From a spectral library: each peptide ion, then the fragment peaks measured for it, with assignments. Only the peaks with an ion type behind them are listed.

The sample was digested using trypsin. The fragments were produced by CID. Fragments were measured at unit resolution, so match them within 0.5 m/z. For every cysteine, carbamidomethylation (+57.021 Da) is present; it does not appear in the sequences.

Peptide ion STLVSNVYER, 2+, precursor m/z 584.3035
284.2 ... 23% [b3-H2O]
302.2 ... 11% [b3]
373.2 ... 11% [a4]
401.2 ... 29% [b4]
467.2 ... 28% [y3]
468.2 ... 6% [y3 iso1]
490.3 ... 31% [y8(2+)]
575.0 ... 100% [p-H2O(2+)]
680.3 ... 15% [y5]
701.4 ... 14% [b7]
767.4 ... 82% [y6]
768.3 ... 21% [y6 iso1]
846.4 ... 6% [b8-H2O]
866.4 ... 31% [y7]
867.4 ... 14% [y7 iso1]
979.5 ... 14% [y8]
980.6 ... 6% [y8 iso1]
993.5 ... 6% [b9]
Match probability: 99%